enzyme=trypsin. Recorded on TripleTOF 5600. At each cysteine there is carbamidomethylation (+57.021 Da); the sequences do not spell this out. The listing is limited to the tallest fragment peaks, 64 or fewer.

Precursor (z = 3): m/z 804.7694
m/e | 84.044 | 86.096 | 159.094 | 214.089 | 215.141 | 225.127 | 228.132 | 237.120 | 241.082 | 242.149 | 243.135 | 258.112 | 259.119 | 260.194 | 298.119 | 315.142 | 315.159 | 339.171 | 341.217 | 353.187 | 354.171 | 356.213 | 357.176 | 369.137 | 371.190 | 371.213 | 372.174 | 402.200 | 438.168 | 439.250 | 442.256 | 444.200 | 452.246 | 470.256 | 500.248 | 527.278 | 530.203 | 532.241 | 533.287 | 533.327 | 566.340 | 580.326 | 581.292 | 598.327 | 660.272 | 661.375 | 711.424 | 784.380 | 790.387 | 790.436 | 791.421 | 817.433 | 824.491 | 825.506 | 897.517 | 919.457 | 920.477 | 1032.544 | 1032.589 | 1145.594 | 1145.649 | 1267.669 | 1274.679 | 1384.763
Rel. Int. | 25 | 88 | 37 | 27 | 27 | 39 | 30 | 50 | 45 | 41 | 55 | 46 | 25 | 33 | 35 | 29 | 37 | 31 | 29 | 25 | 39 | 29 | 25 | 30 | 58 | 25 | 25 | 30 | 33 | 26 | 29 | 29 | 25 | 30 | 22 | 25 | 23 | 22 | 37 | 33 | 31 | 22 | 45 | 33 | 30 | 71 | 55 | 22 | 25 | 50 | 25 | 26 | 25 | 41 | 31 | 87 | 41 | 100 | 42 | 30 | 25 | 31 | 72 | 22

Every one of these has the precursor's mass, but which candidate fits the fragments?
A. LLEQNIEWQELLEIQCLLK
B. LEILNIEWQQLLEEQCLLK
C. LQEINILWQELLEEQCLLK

The answer is C.

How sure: very high, 99%
What each peak is: 84.044: imm E-H2O, 86.096: imm L/I, 159.094: imm W, 225.127: b2-NH3, 242.149: b2, 260.194: y2, 341.217: INI internal, 353.187: b3-H2O, 354.171: b3-NH3, 357.176: EIN internal, 371.190: b3, 581.292: b5-NH3, 598.327: b5, 661.375: y5, 824.491: b7, 919.457: y7, 1032.544: y8, 1267.669: b10, 1274.679: y10